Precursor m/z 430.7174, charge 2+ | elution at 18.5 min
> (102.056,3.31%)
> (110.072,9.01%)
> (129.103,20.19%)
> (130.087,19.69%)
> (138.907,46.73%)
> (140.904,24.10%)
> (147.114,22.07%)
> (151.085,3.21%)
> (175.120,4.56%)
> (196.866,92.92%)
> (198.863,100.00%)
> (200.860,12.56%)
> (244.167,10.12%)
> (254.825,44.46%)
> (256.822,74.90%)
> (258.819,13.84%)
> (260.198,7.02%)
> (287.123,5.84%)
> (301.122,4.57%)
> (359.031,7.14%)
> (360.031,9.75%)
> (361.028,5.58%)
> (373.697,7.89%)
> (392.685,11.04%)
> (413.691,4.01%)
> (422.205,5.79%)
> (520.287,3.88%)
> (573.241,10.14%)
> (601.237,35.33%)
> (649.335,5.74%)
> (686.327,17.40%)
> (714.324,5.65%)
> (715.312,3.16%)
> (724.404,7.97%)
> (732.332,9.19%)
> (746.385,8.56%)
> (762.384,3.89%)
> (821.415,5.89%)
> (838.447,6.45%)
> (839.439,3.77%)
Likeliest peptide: NPETHLK with a sodium ion in place of a proton (+21.982 Da); the site is not settled (prob. 90%)
Taxon: Candida albicans | Observed mass: 859.420 Da
What each peak is: b5 at 601.237, y1 at 147.114, y1-H2O at 129.103, y1-NH3 at 130.087, a6 at 686.327, a5 at 573.241, imm. H at 110.072, y6 at 746.385, y6^2 at 373.697, y2 at 260.198, parent-NH3^2 at 422.205, y5 at 649.335, b6 at 714.324, b5^2 at 301.122

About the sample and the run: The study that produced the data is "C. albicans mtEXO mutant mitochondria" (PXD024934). Species: Candida albicans. Digestion was done with trypsin. Instrument: LTQ Orbitrap Elite; fragmentation: HCD.